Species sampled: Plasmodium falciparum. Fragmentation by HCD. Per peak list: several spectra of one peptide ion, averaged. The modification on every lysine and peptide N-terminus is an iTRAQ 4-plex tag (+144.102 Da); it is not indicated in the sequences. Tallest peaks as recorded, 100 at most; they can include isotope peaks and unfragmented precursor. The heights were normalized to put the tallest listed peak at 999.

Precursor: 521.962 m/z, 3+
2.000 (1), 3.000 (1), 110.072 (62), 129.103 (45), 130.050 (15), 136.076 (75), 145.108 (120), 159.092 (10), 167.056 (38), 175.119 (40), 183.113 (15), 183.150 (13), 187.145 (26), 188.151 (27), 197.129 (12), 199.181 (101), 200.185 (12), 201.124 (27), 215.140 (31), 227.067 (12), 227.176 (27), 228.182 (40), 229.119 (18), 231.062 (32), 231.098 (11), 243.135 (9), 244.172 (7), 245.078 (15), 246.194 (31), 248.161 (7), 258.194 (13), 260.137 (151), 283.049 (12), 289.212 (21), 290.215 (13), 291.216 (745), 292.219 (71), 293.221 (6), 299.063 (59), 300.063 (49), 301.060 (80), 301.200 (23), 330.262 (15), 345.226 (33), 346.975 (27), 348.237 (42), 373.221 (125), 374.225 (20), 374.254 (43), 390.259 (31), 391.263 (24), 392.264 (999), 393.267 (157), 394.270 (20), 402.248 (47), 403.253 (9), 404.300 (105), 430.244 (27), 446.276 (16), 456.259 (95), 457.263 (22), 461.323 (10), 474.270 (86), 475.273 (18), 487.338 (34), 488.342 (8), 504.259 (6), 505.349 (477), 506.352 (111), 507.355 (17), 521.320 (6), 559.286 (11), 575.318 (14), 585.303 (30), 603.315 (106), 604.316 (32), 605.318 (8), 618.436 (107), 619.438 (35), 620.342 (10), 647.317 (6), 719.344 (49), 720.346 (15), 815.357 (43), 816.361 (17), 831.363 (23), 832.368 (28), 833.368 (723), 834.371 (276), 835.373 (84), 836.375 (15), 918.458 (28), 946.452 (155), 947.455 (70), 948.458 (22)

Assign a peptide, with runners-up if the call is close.
DLTEDDLLITK
Confidence: 0.99

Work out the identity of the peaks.
145.108 intact tag, 187.145 int LT-CO, 197.129 int LT-H2O, 199.181 int LL-CO, 200.185 int LL-CO isotope, 201.124 int DL-CO, 215.140 int LT, 227.067 int ED-H2O, 227.176 int LL, 229.119 int DL, 231.062 int DD, 231.098 int TE, 244.172 y3-H2O 2+, 245.078 int ED, 260.137 b1, 291.216 y1, 292.219 y1 isotope, 293.221 y1 2nd isotope, 345.226 a2, 373.221 b2, 374.225 b2 isotope, 374.254 y2-H2O, 392.264 y2, 393.267 y2 isotope, 394.270 y2 2nd isotope, 446.276 a3, 456.259 b3-H2O, 457.263 b3-H2O isotope, 474.270 b3, 475.273 b3 isotope, 487.338 y3-H2O, 488.342 y3-H2O isotope, 505.349 y3, 506.352 y3 isotope, 507.355 y3 2nd isotope, 575.318 a4, 585.303 b4-H2O, 603.315 b4, 604.316 b4 isotope, 605.318 b4 2nd isotope, 618.436 y4, 619.438 y4 isotope, 815.357 b6-H2O, 816.361 b6-H2O isotope, 833.368 b6, 834.371 b6 isotope, 835.373 b6 2nd isotope, 836.375 b6 3rd isotope, 918.458 a7, 946.452 b7, 947.455 b7 isotope, 948.458 b7 2nd isotope

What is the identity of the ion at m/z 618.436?
What appears at m/z 618.436 is y4, namely the last 4 residues (LITK), charge 1+.